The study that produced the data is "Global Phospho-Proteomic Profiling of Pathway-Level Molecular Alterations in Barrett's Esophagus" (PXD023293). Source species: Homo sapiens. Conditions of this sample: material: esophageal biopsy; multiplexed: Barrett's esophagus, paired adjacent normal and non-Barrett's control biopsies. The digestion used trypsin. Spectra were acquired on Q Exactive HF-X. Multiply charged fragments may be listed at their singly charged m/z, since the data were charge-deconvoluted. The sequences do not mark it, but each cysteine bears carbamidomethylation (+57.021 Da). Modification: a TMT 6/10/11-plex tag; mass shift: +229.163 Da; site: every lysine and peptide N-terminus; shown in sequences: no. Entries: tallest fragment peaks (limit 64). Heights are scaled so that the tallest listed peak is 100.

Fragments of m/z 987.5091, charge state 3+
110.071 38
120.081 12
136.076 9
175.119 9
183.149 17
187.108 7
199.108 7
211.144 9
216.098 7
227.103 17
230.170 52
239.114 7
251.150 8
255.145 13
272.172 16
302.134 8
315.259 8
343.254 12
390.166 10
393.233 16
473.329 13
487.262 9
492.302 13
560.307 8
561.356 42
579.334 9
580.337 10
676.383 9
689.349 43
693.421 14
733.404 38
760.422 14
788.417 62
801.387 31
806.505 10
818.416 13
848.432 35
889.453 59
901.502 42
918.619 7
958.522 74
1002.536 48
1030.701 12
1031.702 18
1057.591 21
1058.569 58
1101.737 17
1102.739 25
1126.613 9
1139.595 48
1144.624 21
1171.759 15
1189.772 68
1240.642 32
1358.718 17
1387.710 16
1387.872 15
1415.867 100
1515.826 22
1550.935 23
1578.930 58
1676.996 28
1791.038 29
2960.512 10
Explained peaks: 958.522 b(7); 788.417 b(5); 889.453 y(7); 230.170 tag ion; 1002.536 y(8); 1139.595 y(9); 689.349 b(4); 901.502 b(6); 110.071 immonium H; 1240.642 y(10); 801.387 y(6)-NH3; 1057.591 b(8); 1144.624 b(9); 1358.718 b(11); 1387.710 y(11); 272.172 y(2); 760.422 a(5); 255.145 y(2)-NH3; 818.416 y(6); 120.081 immonium F; 343.254 b(1); 2960.512 prec; 175.119 y(1); 487.262 y(4); 1126.613 b(9)-H2O; 251.150 int HL; 302.134 int SVD; 560.307 b(3); 315.259 a(1); 187.108 int VS; 239.114 int TH; 199.108 int TP; 216.098 int SQ
Possible sequences:
  LGCEVLGVSVDSQFTHLAW[Dioxidation]INTPR | 0.85
  none of these | 0.15
Modifications: dioxidation on W19
Species: Homo sapiens